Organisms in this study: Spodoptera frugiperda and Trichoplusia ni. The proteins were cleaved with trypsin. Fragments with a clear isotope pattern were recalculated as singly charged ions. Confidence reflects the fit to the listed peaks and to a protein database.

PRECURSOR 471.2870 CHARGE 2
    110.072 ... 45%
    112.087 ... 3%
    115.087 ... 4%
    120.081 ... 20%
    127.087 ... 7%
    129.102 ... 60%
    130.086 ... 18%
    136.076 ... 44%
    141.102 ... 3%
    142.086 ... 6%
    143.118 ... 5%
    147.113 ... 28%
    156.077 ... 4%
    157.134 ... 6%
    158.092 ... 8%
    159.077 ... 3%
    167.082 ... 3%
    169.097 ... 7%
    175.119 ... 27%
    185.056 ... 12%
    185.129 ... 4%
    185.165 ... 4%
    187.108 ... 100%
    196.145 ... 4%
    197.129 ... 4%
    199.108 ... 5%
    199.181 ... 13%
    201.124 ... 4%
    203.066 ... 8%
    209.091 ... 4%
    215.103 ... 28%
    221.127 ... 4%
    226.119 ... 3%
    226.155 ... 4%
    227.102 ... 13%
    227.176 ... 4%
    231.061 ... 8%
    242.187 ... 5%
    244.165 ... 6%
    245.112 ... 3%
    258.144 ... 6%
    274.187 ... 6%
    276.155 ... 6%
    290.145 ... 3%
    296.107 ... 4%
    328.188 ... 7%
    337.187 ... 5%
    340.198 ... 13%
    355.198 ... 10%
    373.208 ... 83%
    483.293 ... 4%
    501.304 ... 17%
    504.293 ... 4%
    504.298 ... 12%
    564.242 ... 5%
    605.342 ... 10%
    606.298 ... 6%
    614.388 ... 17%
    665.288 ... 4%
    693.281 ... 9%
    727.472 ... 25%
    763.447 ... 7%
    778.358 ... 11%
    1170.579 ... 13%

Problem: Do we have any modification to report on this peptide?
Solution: The answer is no.

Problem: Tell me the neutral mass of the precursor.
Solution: The neutral mass is 940.559 Da, from (m/z − 1.00728) × 2.

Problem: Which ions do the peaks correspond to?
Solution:
- y1 +K, 147.113
- y2 +E, 276.155
- y3 +P, 373.208
- y4 +K, 501.304
- y5 +L, 614.388
- y6 +I, 727.472
- b2 +DV, 215.103
- b3 +I, 328.188
- y1-18, 129.102
- y1-17, 130.086
- y2-18, 258.144
- y3-18, 355.198
- y4-18, 483.293
- a2, 187.108
- int. PE-28, 199.108
- int. IL-28, 199.181
- int. PE-18, 209.091
- int. KP, 226.155
- int. PE, 227.102
- int. IL, 227.176
- int. LK, 242.187

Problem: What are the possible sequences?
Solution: {"DVILKPEK": "99%"}

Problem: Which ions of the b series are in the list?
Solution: b2 and b3.